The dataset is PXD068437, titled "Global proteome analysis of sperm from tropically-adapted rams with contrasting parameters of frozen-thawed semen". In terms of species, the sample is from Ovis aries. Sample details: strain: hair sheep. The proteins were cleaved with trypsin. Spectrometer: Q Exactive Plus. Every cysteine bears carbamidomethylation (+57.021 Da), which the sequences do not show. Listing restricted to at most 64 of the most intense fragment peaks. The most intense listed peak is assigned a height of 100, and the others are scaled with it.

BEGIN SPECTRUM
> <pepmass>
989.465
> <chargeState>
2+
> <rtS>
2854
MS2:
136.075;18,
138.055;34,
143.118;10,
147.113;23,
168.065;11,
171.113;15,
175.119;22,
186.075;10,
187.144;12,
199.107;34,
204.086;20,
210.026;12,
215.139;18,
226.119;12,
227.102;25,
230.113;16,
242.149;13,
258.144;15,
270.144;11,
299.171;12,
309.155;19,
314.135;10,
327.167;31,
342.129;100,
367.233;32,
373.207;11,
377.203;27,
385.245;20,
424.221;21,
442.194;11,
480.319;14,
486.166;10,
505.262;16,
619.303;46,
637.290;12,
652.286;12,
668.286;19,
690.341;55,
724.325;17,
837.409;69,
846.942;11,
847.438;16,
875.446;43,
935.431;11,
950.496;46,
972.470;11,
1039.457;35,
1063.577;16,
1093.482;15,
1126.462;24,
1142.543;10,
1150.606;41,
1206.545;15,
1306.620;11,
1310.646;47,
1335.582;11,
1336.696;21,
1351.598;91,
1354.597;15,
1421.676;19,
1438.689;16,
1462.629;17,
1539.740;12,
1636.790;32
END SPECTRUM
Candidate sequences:
- PEDPTQCSLLFANQTEK [very high]
Formula: C84H132N22O31S | Calculated mass: 1976.9150 Da | Explained intensity: 50% | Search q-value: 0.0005
Identified fragments: y1 = 147.113; y3 = 377.203; y4 = 505.262; y5 = 619.303; y6 = 690.341; y7 = 837.409; y8 = 950.496; y9 = 1063.577; y10 = 1150.606; y11 = 1310.646; y12 = 1438.689; y13 = 1539.740; y14 = 1636.790; b2 = 227.102; b3 = 342.129; b6 = 668.286; y2-H2O = 258.144; y12-NH3 = 1421.676; a2 = 199.107; a3 = 314.135; TQ internal = 230.113; PTQ-H2O internal = 309.155; PTQ internal = 327.167; DPTQ internal = 442.194